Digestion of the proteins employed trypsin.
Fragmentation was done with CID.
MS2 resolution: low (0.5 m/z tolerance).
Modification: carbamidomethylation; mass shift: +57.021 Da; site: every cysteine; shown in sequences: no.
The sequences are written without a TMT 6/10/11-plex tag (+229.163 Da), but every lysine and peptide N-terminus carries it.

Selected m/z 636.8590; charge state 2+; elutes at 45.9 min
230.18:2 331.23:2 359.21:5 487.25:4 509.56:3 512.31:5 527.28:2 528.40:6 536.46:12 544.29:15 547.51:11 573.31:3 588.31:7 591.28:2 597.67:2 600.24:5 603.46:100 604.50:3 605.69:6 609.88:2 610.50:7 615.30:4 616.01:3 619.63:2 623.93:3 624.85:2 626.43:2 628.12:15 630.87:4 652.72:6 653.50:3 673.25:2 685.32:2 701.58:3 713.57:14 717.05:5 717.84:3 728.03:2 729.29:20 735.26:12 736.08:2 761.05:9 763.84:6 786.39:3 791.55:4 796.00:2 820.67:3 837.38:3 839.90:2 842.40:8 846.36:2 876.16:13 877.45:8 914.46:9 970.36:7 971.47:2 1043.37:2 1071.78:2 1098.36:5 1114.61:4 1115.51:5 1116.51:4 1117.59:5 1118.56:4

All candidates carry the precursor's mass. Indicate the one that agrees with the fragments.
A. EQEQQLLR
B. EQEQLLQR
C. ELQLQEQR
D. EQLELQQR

Candidate D, EQLELQQR. Count the b and y ions that match: 6 for A, 7 for B, 7 for C and 11 for D.

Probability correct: 99%
Marked peaks: {"729.29": "b4", "544.29": "y4", "628.12": "prec-H2O 2+", "914.46": "y7", "842.40": "b5", "970.36": "b6", "359.21": "b1", "600.24": "b3", "487.25": "b2", "786.39": "y6", "673.25": "y5", "971.47": "b6 M+1", "331.23": "a1"}